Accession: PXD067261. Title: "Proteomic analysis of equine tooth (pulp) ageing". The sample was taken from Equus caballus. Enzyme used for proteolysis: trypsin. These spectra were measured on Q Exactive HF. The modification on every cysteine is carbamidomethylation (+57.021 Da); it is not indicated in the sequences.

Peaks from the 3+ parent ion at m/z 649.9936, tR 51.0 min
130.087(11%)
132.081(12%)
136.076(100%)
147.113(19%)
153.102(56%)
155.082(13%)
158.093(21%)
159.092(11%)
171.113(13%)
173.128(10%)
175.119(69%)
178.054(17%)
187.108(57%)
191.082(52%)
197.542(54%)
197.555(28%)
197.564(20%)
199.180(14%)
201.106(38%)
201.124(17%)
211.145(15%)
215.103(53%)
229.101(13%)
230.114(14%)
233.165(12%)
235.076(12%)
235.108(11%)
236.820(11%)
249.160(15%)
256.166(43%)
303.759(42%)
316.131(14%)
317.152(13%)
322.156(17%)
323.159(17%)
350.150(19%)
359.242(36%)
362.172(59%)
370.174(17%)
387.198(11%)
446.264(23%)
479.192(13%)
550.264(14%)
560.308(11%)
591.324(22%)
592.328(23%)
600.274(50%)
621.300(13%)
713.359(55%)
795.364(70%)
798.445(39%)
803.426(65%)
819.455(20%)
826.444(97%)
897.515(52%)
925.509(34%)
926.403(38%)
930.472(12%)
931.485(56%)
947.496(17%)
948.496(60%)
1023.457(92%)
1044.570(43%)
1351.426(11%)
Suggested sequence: RGEQELLVPMSSAYPDR (confidence 99%)
Mods: none
Formula: C83H134N24O28S
Monoisotopic mass: 1946.9520 Da
Mass error: +3.6 ppm
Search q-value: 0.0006
Taxon: Equus caballus
Precursor neutral mass: 1946.959 Da
Stretches of unproven order: R1-E5, P15-D16
Ion assignments:
- 136.076: imm(Y)
- 826.444: b7
- 1023.457: y9
- 795.364: y7
- 175.119: y1
- 713.359: b6
- 897.515: a8
- 600.274: b5
- 798.445: a7
- 926.403: y8
- 925.509: b8
- 158.093: y1-NH3
- 370.174: y3-NH3
- 316.131: internal-PMS
- 550.264: y4
- 621.300: y5
- 387.198: y3